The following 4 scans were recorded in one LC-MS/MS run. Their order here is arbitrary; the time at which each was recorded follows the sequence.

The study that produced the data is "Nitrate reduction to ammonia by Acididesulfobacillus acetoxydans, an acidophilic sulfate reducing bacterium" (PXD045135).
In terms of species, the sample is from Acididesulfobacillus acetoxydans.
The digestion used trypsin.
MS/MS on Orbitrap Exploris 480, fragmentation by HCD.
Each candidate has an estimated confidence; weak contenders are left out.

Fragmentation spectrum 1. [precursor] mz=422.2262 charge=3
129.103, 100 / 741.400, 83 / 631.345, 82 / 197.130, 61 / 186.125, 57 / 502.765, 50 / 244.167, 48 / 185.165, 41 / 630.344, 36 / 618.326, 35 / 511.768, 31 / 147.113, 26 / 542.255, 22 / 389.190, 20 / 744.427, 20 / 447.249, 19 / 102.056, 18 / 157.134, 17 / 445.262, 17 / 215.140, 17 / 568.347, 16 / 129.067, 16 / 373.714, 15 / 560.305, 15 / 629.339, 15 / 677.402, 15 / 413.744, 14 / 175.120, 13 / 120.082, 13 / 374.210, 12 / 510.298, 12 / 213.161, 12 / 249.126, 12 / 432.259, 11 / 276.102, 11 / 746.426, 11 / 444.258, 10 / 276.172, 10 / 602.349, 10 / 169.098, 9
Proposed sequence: EIEFKGEERK
Match probability: 99%
Could also be: none found
Peaks accounted for: 147.113 (y1) | 432.259 (y3) | 618.326 (y5) | 746.426 (y6) | 373.714 (y6(2+)) | 447.249 (y7(2+)) | 511.768 (y8(2+)) | 129.103 (y1-H2O) | 502.765 (y8-H2O(2+)) | 629.339 (b5-H2O) | 102.056 (a1) | 215.140 (a2) | 120.082 (Imm-F)
tR = 8.1 min

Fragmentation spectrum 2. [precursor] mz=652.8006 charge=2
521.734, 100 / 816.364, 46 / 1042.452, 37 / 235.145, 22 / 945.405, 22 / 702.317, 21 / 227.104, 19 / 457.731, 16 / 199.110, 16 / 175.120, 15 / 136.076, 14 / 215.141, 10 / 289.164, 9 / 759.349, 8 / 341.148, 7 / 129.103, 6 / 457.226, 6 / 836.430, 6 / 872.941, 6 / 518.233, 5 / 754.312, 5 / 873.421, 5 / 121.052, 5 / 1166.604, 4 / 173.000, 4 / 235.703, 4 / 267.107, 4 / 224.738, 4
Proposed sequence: YVPEGGPSGGDGGR
Match probability: 99%
Could also be: none found
Peaks accounted for: 175.120 (y1) | 289.164 (y3) | 518.233 (y6) | 702.317 (y8) | 759.349 (y9) | 816.364 (y10) | 945.405 (y11) | 1042.452 (y12) | 521.734 (y12(2+)) | 235.145 (a2) | 199.110 (internal-PE-CO) | 227.104 (internal-PE) | 341.148 (internal-PEGG) | 136.076 (Imm-Y)
tR = 8.2 min

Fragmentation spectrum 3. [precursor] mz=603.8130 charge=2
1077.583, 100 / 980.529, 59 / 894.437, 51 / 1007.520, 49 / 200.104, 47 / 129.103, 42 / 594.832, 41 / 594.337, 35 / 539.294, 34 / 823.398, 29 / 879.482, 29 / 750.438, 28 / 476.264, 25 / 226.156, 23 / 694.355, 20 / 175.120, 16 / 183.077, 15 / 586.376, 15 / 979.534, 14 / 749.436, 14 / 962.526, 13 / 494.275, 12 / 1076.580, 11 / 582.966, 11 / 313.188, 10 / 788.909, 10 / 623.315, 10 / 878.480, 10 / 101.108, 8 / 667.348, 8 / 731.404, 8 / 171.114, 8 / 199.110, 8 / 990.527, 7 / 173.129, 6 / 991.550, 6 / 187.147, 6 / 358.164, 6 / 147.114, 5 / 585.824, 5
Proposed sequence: AQLAEAEGVYR
Match probability: 99%
Could also be: none found
Peaks accounted for: 175.120 (y1) | 494.275 (y4) | 623.315 (y5) | 694.355 (y6) | 823.398 (y7) | 894.437 (y8) | 1007.520 (y9) | 200.104 (b2) | 313.188 (b3) | 476.264 (y4-H2O) | 183.077 (b2-NH3)
tR = 16.0 min

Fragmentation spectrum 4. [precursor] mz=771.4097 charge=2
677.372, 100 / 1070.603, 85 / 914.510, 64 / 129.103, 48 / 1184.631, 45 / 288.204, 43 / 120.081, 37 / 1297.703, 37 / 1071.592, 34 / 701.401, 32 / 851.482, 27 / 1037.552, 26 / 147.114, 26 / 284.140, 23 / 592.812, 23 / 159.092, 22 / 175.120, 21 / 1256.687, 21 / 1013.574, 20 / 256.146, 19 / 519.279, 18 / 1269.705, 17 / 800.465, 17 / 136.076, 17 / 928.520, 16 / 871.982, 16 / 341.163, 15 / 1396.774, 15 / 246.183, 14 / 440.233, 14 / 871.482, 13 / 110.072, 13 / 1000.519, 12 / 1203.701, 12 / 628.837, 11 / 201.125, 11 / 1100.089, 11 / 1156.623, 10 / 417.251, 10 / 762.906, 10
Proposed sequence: TSPWGVNVNAVEIR
Match probability: 99%
Could also be: none found
Peaks accounted for: 175.120 (y1) | 288.204 (y2) | 417.251 (y3) | 701.401 (y6) | 800.465 (y7) | 914.510 (y8) | 1013.574 (y9) | 1070.603 (y10) | 1256.687 (y11) | 628.837 (y11(2+)) | 677.372 (y12(2+)) | 762.906 (precursor-NH3(2+)) | 256.146 (internal-PW-CO) | 284.140 (internal-PW) | 341.163 (internal-PWG) | 440.233 (internal-PWGV) | 159.092 (Imm-W)
Further peaks fit a co-eluting peptide: LAERPANVWFIVK (2+, m/z 771.95): 147.114 (y1) | 246.183 (y2) | 851.482 (b8) | 1037.552 (b9) | 1184.631 (b10) | 1396.774 (b12)
tR = 29.6 min